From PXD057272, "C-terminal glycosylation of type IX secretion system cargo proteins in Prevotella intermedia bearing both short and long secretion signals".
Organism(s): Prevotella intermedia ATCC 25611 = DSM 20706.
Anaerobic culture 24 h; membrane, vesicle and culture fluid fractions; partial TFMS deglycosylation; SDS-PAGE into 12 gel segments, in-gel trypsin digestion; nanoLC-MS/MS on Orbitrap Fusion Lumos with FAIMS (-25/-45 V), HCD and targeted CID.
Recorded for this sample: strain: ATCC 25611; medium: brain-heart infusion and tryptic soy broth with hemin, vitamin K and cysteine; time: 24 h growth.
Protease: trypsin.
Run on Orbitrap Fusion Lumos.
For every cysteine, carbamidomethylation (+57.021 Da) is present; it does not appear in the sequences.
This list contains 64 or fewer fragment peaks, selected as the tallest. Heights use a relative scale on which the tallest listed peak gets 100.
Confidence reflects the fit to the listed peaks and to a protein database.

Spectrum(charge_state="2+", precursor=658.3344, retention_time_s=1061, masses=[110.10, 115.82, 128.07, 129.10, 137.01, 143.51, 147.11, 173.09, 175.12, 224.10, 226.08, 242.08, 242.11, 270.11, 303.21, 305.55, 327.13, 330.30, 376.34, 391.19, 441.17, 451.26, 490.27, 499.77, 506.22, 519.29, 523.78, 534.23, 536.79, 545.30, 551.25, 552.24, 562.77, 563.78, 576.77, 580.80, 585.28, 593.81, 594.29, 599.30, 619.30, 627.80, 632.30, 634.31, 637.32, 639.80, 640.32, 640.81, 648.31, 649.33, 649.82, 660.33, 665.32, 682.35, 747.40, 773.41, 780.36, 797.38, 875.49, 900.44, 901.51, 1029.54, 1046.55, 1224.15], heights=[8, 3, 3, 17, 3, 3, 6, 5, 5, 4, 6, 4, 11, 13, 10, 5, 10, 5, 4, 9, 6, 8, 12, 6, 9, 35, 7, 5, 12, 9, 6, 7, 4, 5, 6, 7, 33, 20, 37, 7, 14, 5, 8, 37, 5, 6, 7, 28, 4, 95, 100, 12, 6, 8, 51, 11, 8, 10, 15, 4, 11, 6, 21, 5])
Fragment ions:
a1	128.07
y1-H2O	129.10
y1	147.11
a2	242.11
b2	270.11
y2	303.21
b3	327.13
b4	441.17
y4	519.29
y9 2+	523.78
b5-H2O	551.25
b5-NH3	552.24
b10-NH3 2+	576.77
y10 2+	580.80
b10 2+	585.28
y5	634.31
prec-H2O 2+	649.33
prec-NH3 2+	649.82
b6-NH3	665.32
b6	682.35
y6	747.40
b7-NH3	780.36
b7	797.38
y7	875.49
y9-NH3	1029.54
y9	1046.55
Interpretation: (+26)-ENGNKLDSERK
Match probability: 0.90
Modified residues: an acetaldehyde adduct on the N-terminus; Calculated mass: 1314.6528 Da; Share of listed intensity explained: 63%; Backbone bonds with an ion: 9 of 10; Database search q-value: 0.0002; Measured neutral mass: 1314.654 Da